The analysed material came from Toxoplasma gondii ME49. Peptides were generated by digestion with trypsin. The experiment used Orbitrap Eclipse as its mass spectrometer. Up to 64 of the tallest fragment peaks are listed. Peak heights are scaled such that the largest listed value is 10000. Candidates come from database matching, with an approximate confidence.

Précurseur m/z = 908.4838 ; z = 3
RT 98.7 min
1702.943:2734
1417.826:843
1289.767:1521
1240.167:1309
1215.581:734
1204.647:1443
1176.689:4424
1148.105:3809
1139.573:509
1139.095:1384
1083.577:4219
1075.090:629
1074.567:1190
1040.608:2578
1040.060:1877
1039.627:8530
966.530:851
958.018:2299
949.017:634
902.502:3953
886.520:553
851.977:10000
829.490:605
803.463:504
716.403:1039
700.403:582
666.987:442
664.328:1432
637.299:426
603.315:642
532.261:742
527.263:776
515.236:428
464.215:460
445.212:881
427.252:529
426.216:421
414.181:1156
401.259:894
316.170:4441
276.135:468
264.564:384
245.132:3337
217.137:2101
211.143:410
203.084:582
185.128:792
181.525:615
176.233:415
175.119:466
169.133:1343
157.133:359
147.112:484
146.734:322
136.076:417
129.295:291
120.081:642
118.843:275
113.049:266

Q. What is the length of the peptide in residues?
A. The peptide has 24 residues.

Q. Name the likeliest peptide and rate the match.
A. IMAIESFQTPGMQIHPLLLQNVSR - near certain, 99%

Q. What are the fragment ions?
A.
ion	m/z
imm(F)	120.081
internal AI-CO	157.133
y1	175.119
internal AI	185.128
internal MA	203.084
internal PL	211.143
a2	217.137
b2	245.132
internal FQ	276.135
b3	316.170
internal PGMQ	414.181
internal MAIE	445.212
internal SFQT	464.215
internal PGMQI	527.263
y5	603.315
internal PGMQIH	664.328
y12-H2O 2+	700.403
y6	716.403
y7	829.490
y15 2+	851.977
y16 2+	902.502
y17-NH3 2+	958.018
y17 2+	966.530
y9	1039.627
y18 2+	1040.060
y19-H2O 2+	1074.567
y19 2+	1083.577
y20-H2O 2+	1139.095
y20-NH3 2+	1139.573
y20 2+	1148.105
y10	1176.689
y21 2+	1204.647
y22 2+	1240.167
y11	1289.767
y12	1417.826
y15	1702.943

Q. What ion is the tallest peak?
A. mz=851.977; ion=y15 2+; description=the last 15 residues (PGMQIHPLLLQNVSR), charge 2+

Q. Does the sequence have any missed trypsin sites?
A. No site was missed.

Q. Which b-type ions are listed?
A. b2 and b3.

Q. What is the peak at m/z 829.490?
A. The peak at m/z 829.490 comes from y7, that is, the last 7 residues (LLQNVSR), charge 1+.